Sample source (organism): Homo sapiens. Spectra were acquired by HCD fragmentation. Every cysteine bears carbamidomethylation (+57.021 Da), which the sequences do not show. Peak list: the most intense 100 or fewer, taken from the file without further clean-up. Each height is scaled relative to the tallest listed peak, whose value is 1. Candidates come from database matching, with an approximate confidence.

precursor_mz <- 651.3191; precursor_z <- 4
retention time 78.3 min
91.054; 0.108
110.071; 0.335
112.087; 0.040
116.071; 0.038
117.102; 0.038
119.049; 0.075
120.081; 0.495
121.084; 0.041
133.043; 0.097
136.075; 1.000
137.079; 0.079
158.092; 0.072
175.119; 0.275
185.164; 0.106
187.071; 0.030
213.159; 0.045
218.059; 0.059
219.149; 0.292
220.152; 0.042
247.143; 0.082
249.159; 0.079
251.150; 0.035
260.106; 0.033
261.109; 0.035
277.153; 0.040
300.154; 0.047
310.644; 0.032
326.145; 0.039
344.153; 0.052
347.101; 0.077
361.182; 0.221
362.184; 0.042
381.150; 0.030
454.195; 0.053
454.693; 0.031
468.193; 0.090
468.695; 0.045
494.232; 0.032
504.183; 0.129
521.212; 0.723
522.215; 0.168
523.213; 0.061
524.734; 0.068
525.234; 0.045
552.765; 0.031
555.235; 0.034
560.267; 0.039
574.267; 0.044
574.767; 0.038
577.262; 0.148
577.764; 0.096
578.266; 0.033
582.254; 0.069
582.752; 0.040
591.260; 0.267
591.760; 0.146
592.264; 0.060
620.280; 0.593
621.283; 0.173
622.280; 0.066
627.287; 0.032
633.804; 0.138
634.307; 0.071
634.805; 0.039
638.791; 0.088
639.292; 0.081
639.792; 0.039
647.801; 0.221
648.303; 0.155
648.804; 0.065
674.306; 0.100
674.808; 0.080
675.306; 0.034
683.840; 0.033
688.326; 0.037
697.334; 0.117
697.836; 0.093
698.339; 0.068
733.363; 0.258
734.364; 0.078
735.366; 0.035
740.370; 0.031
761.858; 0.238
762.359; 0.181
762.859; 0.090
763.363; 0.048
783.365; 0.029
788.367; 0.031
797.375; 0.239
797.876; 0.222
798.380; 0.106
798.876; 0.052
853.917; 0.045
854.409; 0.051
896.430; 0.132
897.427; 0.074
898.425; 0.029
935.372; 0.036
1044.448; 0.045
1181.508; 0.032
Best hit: FVNQ(+0.98)HLCGSHLVEALYLVCGER
Conf.: 0.55
Other possibilities: FVN(+0.98)QHLCGSHLVEALYLVCGER 0.45
Precursor neutral mass: 2601.247 Da
Assigned peaks for the first candidate: 110.071 [H immonium], 112.087 [R-NH3 immonium], 120.081 [F immonium], 121.084 [F immonium isotope], 133.043 [C(cam) immonium], 136.075 [Y immonium], 137.079 [Y immonium isotope], 158.092 [y(1)-NH3], 175.119 [y(1)], 185.164 [internal LV-CO], 187.071 [internal GE], 213.159 [internal LV], 218.059 [internal CG], 219.149 [a(2)], 220.152 [a(2) isotope], 247.143 [b(2)], 249.159 [internal LY-CO], 251.150 [internal HL], 260.106 [internal VC], 261.109 [y(4)^2], 277.153 [internal LY], 300.154 [internal VEA], 310.644 [y(5)^2], 344.153 [y(3)-NH3], 347.101 [internal CGE], 361.182 [b(3)], 362.184 [b(3) isotope], 381.150 [internal NQ(+0.98)H], 494.232 [internal NQ(+0.98)HL], 504.183 [y(4)-NH3], 521.212 [y(4)], 522.215 [y(4) isotope], 582.254 [b(10)-H2O^2], 582.752 [b(10)-H2O^2 isotope], 591.260 [b(10)^2], 591.760 [b(10)^2 isotope], 592.264 [b(10)^2 2nd isotope], 620.280 [y(5)], 621.283 [y(5) isotope], 622.280 [y(5) 2nd isotope], 627.287 [b(5)], 638.791 [b(11)-H2O^2], 639.292 [b(11)-H2O^2 isotope], 639.792 [b(11)-H2O^2 2nd isotope], 647.801 [b(11)^2], 648.303 [b(11)^2 isotope], 648.804 [b(11)^2 2nd isotope], 688.326 [b(12)-H2O^2], 697.334 [b(12)^2], 697.836 [b(12)^2 isotope], 698.339 [b(12)^2 2nd isotope], 733.363 [y(6)], 734.364 [y(6) isotope], 735.366 [y(6) 2nd isotope], 740.370 [b(6)], 761.858 [b(13)^2], 762.359 [b(13)^2 isotope], 762.859 [b(13)^2 2nd isotope], 763.363 [b(13)^2 3rd isotope], 788.367 [b(14)-H2O^2], 797.375 [b(14)^2], 797.876 [b(14)^2 isotope], 798.380 [b(14)^2 2nd isotope], 798.876 [b(14)^2 3rd isotope], 853.917 [b(15)^2], 896.430 [y(7)], 897.427 [y(7) isotope], 898.425 [y(7) 2nd isotope], 1044.448 [b(9)], 1181.508 [b(10)]